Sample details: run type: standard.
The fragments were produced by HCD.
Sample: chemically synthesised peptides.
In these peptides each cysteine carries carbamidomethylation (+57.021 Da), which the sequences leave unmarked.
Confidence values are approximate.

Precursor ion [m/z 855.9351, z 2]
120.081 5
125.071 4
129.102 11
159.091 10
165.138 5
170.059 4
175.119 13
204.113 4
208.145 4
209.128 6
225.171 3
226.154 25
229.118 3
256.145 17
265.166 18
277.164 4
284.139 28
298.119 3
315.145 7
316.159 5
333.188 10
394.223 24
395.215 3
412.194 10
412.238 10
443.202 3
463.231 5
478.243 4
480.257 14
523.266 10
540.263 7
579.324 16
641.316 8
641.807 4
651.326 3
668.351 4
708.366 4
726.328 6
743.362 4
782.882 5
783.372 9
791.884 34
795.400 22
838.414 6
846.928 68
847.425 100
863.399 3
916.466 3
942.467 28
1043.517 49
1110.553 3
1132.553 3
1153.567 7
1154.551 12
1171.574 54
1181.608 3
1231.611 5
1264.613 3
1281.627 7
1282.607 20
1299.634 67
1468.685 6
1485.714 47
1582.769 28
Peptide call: KPWQQTFSEVFGTR (confident, 99%)
Molecular formula: C79H115N21O22
Calculated monoisotopic mass: 1709.8526 Da
Error: +1.8 ppm
Observed mass: 1709.856 Da
Residues the ladder does not order: G12-T13
Peak annotations: precursor-NH3++ at 847.425; precursor-H2O++ at 846.928; y_11 at 1299.634; y_10 at 1171.574; y_9 at 1043.517; y_12 at 1485.714; y_13++ at 791.884; y_8 at 942.467; int. PW at 284.139; y_13 at 1582.769; b_2 at 226.154; b_3-H2O at 394.223; y_7 at 795.400; y_11-NH3 at 1282.607; int. PW-CO at 256.145; y_5 at 579.324; y_4 at 480.257; y_1 at 175.119; y_10-NH3 at 1154.551; b_3 at 412.238; y_3 at 333.188; b_4-NH3 at 523.266; immonium W at 159.091; y_13-NH3++ at 783.372; y_11-H2O++ at 641.316; int. WQ at 315.145; y_11-H2O at 1281.627; y_10-H2O at 1153.567; b_2-NH3 at 209.128; y_12-NH3 at 1468.685; y_13-H2O++ at 782.882; immonium F at 120.081; y_4-NH3 at 463.231; b_10 at 1231.611; y_3-NH3 at 316.159; y_6 at 708.366; b_2-H2O at 208.145; b_5 at 668.351; y_12++ at 743.362; y_11-NH3++ at 641.807; int. EV at 229.118; b_7 at 916.466; int. WQQ at 443.202; b_5-NH3 at 651.326